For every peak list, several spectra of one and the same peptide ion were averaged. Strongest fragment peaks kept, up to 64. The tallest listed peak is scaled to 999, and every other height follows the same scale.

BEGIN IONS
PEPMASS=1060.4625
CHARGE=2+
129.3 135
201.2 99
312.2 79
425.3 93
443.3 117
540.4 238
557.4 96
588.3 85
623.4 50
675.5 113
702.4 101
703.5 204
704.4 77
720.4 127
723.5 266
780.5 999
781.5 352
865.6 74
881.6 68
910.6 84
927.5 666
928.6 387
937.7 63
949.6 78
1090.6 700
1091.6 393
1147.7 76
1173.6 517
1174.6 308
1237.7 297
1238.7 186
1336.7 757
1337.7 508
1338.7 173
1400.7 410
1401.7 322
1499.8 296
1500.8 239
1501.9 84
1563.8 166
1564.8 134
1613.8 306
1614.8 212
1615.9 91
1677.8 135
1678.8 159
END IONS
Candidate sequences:
1. GGSLQNYYM(ox)YFGGTNFER (0.90)
Mods: oxidation on M9
Monoisotopic mass: 2118.9105 Da
Intensity explained: 61%
Bonds covered: 8 of 17
Order taken from the database: G1-Q5, G13-R18
Labelled peaks: {"b5-H2O": 425.3, "b5": 443.3, "b6-NH3": 540.4, "b6": 557.4, "b7-H2O": 702.4, "b7-NH3": 703.5, "b7-NH3 M+1": 704.4, "b7": 720.4, "y6": 723.5, "y7": 780.5, "y7 M+1": 781.5, "b8-H2O": 865.6, "y8-NH3": 910.6, "y8": 927.5, "y8 M+1": 928.6, "y9": 1090.6, "y9 M+1": 1091.6, "y10": 1237.7, "y10 M+1": 1238.7, "y11": 1400.7, "y11 M+1": 1401.7, "y12": 1563.8, "y12 M+1": 1564.8, "y13": 1677.8, "y13 M+1": 1678.8}

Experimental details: organism=Zea mays. Fragmented using HCD. The fragment scans are low resolution (about ±0.5 m/z).